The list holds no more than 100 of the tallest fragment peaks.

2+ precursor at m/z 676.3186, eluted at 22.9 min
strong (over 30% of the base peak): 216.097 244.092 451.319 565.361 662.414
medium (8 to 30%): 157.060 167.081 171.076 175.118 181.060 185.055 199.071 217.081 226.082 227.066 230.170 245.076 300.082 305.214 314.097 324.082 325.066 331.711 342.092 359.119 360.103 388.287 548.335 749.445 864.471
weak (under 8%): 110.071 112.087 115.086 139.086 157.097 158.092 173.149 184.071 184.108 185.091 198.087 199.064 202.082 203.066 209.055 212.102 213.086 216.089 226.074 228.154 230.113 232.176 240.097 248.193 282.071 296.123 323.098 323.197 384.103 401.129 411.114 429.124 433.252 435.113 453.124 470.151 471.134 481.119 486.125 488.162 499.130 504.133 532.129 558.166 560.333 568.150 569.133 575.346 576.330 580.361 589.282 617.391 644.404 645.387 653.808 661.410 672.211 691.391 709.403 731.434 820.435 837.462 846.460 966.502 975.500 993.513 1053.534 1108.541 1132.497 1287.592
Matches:
1) NEDEDSPNK[TMTpro] (confidence 99%)
Molecular formula: C48[13C]7H87N13[15N]2O24
Mass error: +0.2 ppm
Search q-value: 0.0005
Protein: Large ribosomal subunit protein eL31 (Rpl31, P62900)
Observed mass: 1350.623 Da
Residues whose order the peaks leave open: N1-E2
Matched peaks:
ion	m/z
int(SP-28)	157.097
int(SP-18)	167.081
int(PN-28)	184.108
int(DS-18)	185.055
int(SP)	185.091
int(DS)	203.066
int(PN)	212.102
a(2)	216.097
int(ED-28)	217.081
b(2)-18	226.082
b(2)-17	227.066
b(2)	244.092
int(ED)	245.076
tag ion	305.214
b(3)-17	342.092
b(3)	359.119
int(DED)	360.103
y(1)	451.319
b(4)-18	470.151
b(4)-17	471.134
b(4)	488.162
y(2)-17	548.335
y(2)	565.361
y(3)-18	644.404
y(3)-17	645.387
y(3)	662.414
b(6)-18	672.211
y(4)-18	731.434
y(4)	749.445
y(5)-18	846.460
y(5)	864.471
y(6)-18	975.500
y(6)	993.513
y(7)	1108.541

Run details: This sample is of Mus musculus origin. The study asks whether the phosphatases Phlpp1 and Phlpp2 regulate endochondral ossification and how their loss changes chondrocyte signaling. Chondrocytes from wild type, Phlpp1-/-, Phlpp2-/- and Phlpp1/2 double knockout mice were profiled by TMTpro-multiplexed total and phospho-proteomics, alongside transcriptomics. The peptides result from digestion with trypsin. The mass spectrometer was Orbitrap Fusion Lumos.